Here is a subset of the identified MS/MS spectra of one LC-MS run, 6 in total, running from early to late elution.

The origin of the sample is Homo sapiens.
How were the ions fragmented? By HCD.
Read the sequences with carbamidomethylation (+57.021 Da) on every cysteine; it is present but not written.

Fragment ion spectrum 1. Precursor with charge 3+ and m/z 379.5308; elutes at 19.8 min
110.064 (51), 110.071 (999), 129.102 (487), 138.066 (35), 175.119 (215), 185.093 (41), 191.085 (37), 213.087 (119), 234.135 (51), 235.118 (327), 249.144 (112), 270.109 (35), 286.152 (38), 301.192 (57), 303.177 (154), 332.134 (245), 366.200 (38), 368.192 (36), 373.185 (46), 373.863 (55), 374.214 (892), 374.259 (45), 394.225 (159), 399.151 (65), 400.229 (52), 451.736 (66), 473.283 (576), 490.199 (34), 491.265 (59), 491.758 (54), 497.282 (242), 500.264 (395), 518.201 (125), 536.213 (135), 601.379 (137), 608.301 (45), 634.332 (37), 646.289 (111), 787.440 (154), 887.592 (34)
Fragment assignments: 175.119 (y(1)+ +R), 303.177 (y(2)+ +Q), 374.214 (y(3)+ +A), 473.283 (y(4)+ +V), 601.379 (y(5)+ +K), 301.192 (y(5)++), 787.440 (y(7)+ +GE), 394.225 (y(7)++), 451.736 (y(8)++ +D), 500.264 (y(9)++ +P), 235.118 (b(2)+ +HP), 536.213 (b(5)+ +DGE), 286.152 (y(2)-NH3+), 332.134 (b(3)-H2O+), 518.201 (b(5)-H2O+), 646.289 (b(6)-H2O+), 373.185 (b(7)-H2O++), 185.093 (PD-CO internal), 213.087 (PD internal), 270.109 (PDG internal), 399.151 (PDGE internal), 110.071 (imm. H)
Proposed sequence: HPDGEKVAQR
Confidence in the match: high, 99%
Mods: none; Chemical formula: C47H77N17O16; Species: Homo sapiens; Measured neutral mass: 1135.571 Da; Order taken from the database: G4-E5

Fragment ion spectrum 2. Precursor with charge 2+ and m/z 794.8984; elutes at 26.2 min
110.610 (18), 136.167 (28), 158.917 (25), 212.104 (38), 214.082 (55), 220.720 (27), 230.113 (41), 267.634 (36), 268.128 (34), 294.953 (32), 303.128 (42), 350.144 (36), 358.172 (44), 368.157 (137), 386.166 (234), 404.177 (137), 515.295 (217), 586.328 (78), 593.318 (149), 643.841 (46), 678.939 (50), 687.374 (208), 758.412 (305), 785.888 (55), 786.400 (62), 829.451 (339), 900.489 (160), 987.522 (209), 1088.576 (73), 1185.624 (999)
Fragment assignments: 515.295 (y(5)+), 586.328 (y(6)+ +A), 687.374 (y(7)+ +T), 758.412 (y(8)+ +A), 829.451 (y(9)+ +A), 900.489 (y(10)+ +A), 987.522 (y(11)+ +S), 1088.576 (y(12)+ +T), 1185.624 (y(13)+ +P), 593.318 (y(13)++), 643.841 (y(14)++ +T), 303.128 (b(4)+), 404.177 (b(5)+ +T), 214.082 (b(3)-H2O+), 386.166 (b(5)-H2O+), 785.888 (prec-H2O++), 786.400 (prec-NH3++), 212.104 (GAT-H2O internal), 230.113 (GAT internal)
Proposed sequence: SSGATPTSAAATAPSGVR
Confidence in the match: high, 99%
Mods: none; Chemical formula: C64H109N21O26; Species: Homo sapiens; Measured neutral mass: 1587.782 Da; Order taken from the database: S1-A4, P14-R18

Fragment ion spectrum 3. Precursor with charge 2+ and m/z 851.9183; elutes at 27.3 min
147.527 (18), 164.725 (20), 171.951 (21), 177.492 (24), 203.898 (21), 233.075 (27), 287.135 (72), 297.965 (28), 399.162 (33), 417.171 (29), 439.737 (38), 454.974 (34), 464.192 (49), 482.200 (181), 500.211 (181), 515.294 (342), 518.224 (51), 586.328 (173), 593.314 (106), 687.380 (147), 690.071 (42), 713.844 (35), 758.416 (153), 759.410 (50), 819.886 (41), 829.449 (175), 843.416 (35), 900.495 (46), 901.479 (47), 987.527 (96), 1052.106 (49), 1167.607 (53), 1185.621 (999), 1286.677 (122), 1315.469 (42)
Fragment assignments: 515.294 (y(5)+), 586.328 (y(6)+ +A), 687.380 (y(7)+ +T), 758.416 (y(8)+ +A), 829.449 (y(9)+ +A), 900.495 (y(10)+ +A), 987.527 (y(11)+ +S), 1185.621 (y(13)+ +PT), 593.314 (y(13)++), 1286.677 (y(14)+ +T), 417.171 (b(6)+), 518.224 (b(7)+ +T), 1167.607 (y(13)-H2O+), 399.162 (b(6)-H2O+), 500.211 (b(7)-H2O+), 843.416 (prec-NH3++)
Proposed sequence: GGSSGATPTSAAATAPSGVR
Confidence in the match: fairly high, 90%
Mods: none; Chemical formula: C68H115N23O28; Species: Homo sapiens; Measured neutral mass: 1701.822 Da; Order taken from the database: G1-A6, P8-T9, P16-R20

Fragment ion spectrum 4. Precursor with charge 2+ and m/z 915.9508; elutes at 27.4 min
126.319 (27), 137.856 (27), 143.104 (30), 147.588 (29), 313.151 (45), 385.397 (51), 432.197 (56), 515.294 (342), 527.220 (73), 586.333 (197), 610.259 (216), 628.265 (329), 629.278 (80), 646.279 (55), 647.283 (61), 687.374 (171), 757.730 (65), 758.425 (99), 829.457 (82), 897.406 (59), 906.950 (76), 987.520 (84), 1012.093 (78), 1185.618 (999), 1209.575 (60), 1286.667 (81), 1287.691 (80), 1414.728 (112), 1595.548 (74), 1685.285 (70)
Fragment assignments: 515.294 (y(5)+), 586.333 (y(6)+ +A), 687.374 (y(7)+ +T), 758.425 (y(8)+ +A), 829.457 (y(9)+ +A), 987.520 (y(11)+ +SA), 1185.618 (y(13)+ +PT), 1286.667 (y(14)+ +T), 1414.728 (y(16)+ +GA), 646.279 (b(9)+), 527.220 (b(8)-H2O+), 628.265 (b(9)-H2O+), 906.950 (prec-H2O++), 313.151 (APSG internal)
Proposed sequence: AGGGSSGATPTSAAATAPSGVR
Confidence in the match: fairly high, 90%
Mods: none; Chemical formula: C73H123N25O30; Species: Homo sapiens; Measured neutral mass: 1829.887 Da; Order taken from the database: A1-S6, G7-A8, P10-T11, S12-A13, P18-R22

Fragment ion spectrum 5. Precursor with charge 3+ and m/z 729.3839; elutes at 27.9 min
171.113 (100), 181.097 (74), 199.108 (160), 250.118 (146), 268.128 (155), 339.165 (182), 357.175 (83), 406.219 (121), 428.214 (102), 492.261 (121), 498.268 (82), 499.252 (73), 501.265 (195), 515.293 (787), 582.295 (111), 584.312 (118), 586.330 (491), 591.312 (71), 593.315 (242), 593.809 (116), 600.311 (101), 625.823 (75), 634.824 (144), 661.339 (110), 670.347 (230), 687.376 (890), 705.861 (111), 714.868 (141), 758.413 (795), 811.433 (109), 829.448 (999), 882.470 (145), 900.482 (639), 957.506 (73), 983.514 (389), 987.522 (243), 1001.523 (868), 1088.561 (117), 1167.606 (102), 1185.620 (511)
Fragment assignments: 515.293 (y(5)+), 586.330 (y(6)+ +A), 687.376 (y(7)+ +T), 758.413 (y(8)+ +A), 987.522 (y(11)+ +SAA), 1088.561 (y(12)+ +T), 1185.620 (y(13)+ +P), 593.315 (y(13)++), 829.448 (b(10)+), 900.482 (b(11)+ +A), 1001.523 (b(12)+ +T), 501.265 (b(12)++), 600.311 (b(14)++ +PT), 714.868 (b(17)++ +SAA), 498.268 (y(5)-NH3+), 670.347 (y(7)-NH3+), 1167.606 (y(13)-H2O+), 584.312 (y(13)-H2O++), 811.433 (b(10)-H2O+), 406.219 (b(10)-H2O++), 882.470 (b(11)-H2O+), 983.514 (b(12)-H2O+), 492.261 (b(12)-H2O++), 591.312 (b(14)-H2O++), 634.824 (b(15)-H2O++), 705.861 (b(17)-H2O++), 171.113 (VA internal), 181.097 (TP-H2O internal), 199.108 (TP internal), 357.175 (PTSA internal), 428.214 (PTSAA internal), 499.252 (PTSAAA internal)
Proposed sequence: KKVAGGGSSGATPTSAAATAPSGVR
Confidence in the match: fairly high, 90%
Mods: none; Chemical formula: C90H156N30O33; Species: Homo sapiens; Measured neutral mass: 2185.130 Da; Order taken from the database: K1-G10, S15-A17, P21-R25

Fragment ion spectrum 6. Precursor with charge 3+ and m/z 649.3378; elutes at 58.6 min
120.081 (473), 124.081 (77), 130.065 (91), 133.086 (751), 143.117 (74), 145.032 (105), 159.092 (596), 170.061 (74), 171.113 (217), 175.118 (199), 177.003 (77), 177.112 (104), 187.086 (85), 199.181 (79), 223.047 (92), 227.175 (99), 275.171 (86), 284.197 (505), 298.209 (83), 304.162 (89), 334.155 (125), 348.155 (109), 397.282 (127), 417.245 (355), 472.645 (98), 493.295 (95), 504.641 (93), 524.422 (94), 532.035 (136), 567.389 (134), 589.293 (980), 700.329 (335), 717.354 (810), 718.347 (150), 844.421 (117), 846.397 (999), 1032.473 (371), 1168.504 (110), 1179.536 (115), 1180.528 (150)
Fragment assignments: 175.118 (y(1)+ +R), 304.162 (y(2)+ +E), 417.245 (y(3)+ +L), 589.293 (y(5)+ +GD), 717.354 (y(6)+ +Q), 846.397 (y(7)+ +E), 1032.473 (y(8)+ +W), 1179.536 (y(9)+ +F), 171.113 (b(2)+ +VA), 284.197 (b(3)+ +L), 397.282 (b(4)+ +L), 567.389 (b(6)+ +VA), 700.329 (y(6)-NH3+), 143.117 (a(2)+), 199.181 (LL-CO internal), 227.175 (LL internal), 334.155 (FW internal), 348.155 (AEF internal), 120.081 (imm. F), 159.092 (imm. W)
Proposed sequence: VALLVAAEFWEQGDLER
Confidence in the match: high, 99%
Mods: none; Chemical formula: C89H136N22O27; Measured neutral mass: 1944.992 Da; Order taken from the database: V1-A2, V5-A6, A7-E8, G13-D14